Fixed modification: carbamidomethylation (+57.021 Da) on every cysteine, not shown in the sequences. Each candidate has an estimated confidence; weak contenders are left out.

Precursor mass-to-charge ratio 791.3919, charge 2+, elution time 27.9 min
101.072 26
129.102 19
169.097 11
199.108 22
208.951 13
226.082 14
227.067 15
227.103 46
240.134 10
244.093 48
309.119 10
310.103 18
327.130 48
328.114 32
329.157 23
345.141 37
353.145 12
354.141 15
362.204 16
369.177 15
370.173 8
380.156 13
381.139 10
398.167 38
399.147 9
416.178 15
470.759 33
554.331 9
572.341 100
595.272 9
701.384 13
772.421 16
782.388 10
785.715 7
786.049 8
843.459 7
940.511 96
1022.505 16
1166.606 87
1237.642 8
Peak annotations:
- 362.204: y4
- 572.341: y6 +PL
- 701.384: y7 +E
- 772.421: y8 +A
- 843.459: y9 +A
- 940.511: y10 +P
- 470.759: y10^2+
- 1166.606: y12 +PE
- 1237.642: y13 +A
- 244.093: b2 +QD
- 345.141: b3 +T
- 416.178: b4 +A
- 129.102: y1-18
- 554.331: y6-18
- 226.082: b2-18
- 227.067: b2-17
- 327.130: b3-18
- 328.114: b3-17
- 398.167: b4-18
- 101.072: a1
- 782.388: p-18^2+
- 169.097: int(AP)
- 199.108: int(PE-28)
- 227.103: int(PE)
- 240.134: int(PAA)
- 369.177: int(EPAA)
- 595.272: int(PEPAAE)
Best candidate: QDTAPEPAAEPLGGTK
Conf.: firm, 99%
Modified residues: none
Elemental formula: C67H108N18O26
Error: +0.7 ppm
Explained intensity: 83%
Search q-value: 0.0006
Measured neutral mass: 1580.769 Da

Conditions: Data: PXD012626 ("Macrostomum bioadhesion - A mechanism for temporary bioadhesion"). Sample source (organism): Macrostomum lignano. Sample details: strain: DV1. The protein sample was treated with trypsin for digestion. For these measurements the instrument was Q Exactive and fragmentation was done by HCD.